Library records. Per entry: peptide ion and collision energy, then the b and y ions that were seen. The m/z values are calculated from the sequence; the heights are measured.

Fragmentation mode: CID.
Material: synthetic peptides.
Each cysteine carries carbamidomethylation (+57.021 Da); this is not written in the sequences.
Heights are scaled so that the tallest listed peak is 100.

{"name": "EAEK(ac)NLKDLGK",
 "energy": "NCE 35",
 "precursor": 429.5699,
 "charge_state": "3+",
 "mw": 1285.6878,
 "peakList": [[147.113,1,"y1"],[201.087,1,"b2"],[204.134,3,"y2"],[280.674,7,"y5^2"],[317.218,22,"y3"],[337.216,11,"y6^2"],[394.237,100,"y7^2"],[432.245,10,"y4"],[479.290,90,"y8^2"],[485.746,2,"b8^2"],[542.288,1,"b9^2"],[543.811,47,"y9^2"],[579.330,2,"y10^2"],[673.424,2,"y6"]]}

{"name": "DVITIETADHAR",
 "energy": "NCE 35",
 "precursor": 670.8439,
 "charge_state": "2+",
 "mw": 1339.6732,
 "peakList": [[215.103,17,"b2"],[246.156,4,"y2"],[328.187,13,"b3"],[383.215,42,"y3"],[400.188,4,"y7^2"],[429.234,26,"b4"],[456.730,12,"y8^2"],[498.242,35,"y4"],[507.254,37,"y9^2"],[542.318,7,"b5"],[548.269,2,"b10^2"],[563.796,47,"y10^2"],[569.279,30,"y5"],[583.788,2,"b11^2"],[613.330,19,"y11^2"],[772.409,4,"b7"],[799.369,100,"y7"],[843.446,2,"b8"],[912.453,44,"y8"],[958.473,2,"b9"],[1013.501,59,"y9"],[1095.532,5,"b10"],[1126.585,9,"y10"],[1166.569,10,"b11"]]}

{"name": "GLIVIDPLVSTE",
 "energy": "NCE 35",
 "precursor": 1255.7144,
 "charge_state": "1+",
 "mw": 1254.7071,
 "peakList": [[383.265,1,"b4"],[496.349,2,"b5"],[611.376,5,"b6"],[645.345,26,"y6"],[708.429,12,"b7"],[760.372,12,"y7"],[821.513,17,"b8"],[873.456,2,"y8"],[920.582,100,"b9"],[972.525,6,"y9"],[1007.614,19,"b10"],[1085.609,3,"y10"],[1108.661,11,"b11"]]}

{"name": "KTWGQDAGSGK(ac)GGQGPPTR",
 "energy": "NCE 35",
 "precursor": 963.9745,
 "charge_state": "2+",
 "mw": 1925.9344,
 "peakList": [[373.219,2,"y3"],[416.229,2,"b3"],[470.272,21,"y4"],[473.251,2,"b4"],[527.294,21,"y5"],[601.309,5,"b5"],[636.802,2,"b13^2"],[655.352,5,"y6"],[712.374,13,"y7"],[716.336,47,"b6"],[727.853,2,"y15^2"],[756.363,5,"y16^2"],[769.395,48,"y8"],[787.373,8,"b7"],[826.395,2,"b17^2"],[844.395,5,"b8"],[849.403,19,"y17^2"],[876.919,1,"b18^2"],[899.927,24,"y18^2"],[931.427,17,"b9"],[939.501,9,"y9"],[988.448,2,"b10"],[996.522,31,"y10"],[1083.554,18,"y11"],[1140.576,56,"y12"],[1158.554,13,"b11"],[1211.613,100,"y13"],[1215.575,4,"b12"],[1272.597,5,"b13"],[1326.640,33,"y14"],[1400.655,11,"b14"],[1454.698,8,"y15"],[1457.677,10,"b15"],[1511.720,22,"y16"],[1554.729,1,"b16"],[1697.799,6,"y17"],[1752.830,3,"b18"],[1798.847,4,"y18"]]}

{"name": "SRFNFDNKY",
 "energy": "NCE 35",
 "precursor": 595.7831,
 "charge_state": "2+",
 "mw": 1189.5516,
 "peakList": [[182.081,10,"y1"],[244.140,10,"b2"],[253.130,1,"b4^2"],[310.176,9,"y2"],[326.664,2,"b5^2"],[384.177,2,"b6^2"],[391.209,4,"b3"],[424.219,41,"y3"],[441.199,6,"b7^2"],[474.217,3,"y7^2"],[505.252,43,"b4"],[539.246,6,"y4"],[552.267,5,"y8^2"],[652.320,24,"b5"],[686.314,4,"y5"],[767.347,100,"b6"],[881.390,44,"b7"],[947.426,3,"y7"],[1009.485,22,"b8"]]}

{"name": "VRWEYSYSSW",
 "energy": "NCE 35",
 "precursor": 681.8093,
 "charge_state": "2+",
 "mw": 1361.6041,
 "peakList": [[205.097,14,"y1"],[256.177,5,"b2"],[292.129,24,"y2"],[379.161,15,"y3"],[442.256,2,"b3"],[492.732,2,"b7^2"],[536.248,2,"b8^2"],[542.225,13,"y4"],[571.299,28,"b4"],[579.764,100,"b9^2"],[629.257,20,"y5"],[734.362,33,"b5"],[792.320,13,"y6"],[821.394,20,"b6"],[921.362,1,"y7"],[984.457,55,"b7"],[1071.489,38,"b8"],[1107.442,10,"y8"],[1158.521,60,"b9"]]}